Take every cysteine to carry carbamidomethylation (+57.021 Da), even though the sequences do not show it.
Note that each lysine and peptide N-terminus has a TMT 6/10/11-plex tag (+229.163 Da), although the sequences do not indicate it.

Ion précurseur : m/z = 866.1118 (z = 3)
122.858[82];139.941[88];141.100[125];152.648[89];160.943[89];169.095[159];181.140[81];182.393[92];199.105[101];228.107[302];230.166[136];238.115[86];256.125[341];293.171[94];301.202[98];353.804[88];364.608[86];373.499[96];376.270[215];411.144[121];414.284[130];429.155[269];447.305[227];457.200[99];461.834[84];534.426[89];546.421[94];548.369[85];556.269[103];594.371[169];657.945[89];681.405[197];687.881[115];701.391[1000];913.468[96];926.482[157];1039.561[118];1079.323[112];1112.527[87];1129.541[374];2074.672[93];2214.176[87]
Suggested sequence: AIGTEPDTDVLSEIMNSFAK (0.99)
Chemical formula: C108[13C]8H188N24[15N]2O38S; Share of listed intensity explained: 49%; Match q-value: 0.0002; From protein: Ran-binding protein 6 (Ranbp6, Q8BIV3); Species: Mus musculus; Neutral mass: 2595.314 Da
Fragment annotation: {"701.39": "b_5", "1129.54": "b_9", "429.16": "int PDTD", "447.31": "y_2", "376.27": "y_1", "681.41": "y_4", "594.37": "y_3", "926.48": "y_6", "230.17": "cleaved tag", "414.28": "b_2", "1039.56": "y_7", "301.20": "b_1", "913.47": "b_7"}

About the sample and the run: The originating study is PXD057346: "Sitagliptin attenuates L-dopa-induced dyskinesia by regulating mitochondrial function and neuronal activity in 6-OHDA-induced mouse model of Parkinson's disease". The sample under study is from Mus musculus. Experimental condition: run type: fraction series; material: striatum; mixed conditions: vehicle + L-dopa and sitagliptin + L-dopa; fraction: fraction 11. The peptides come from proteins digested with trypsin. Which instrument and fragmentation? Orbitrap Exploris 240 and HCD.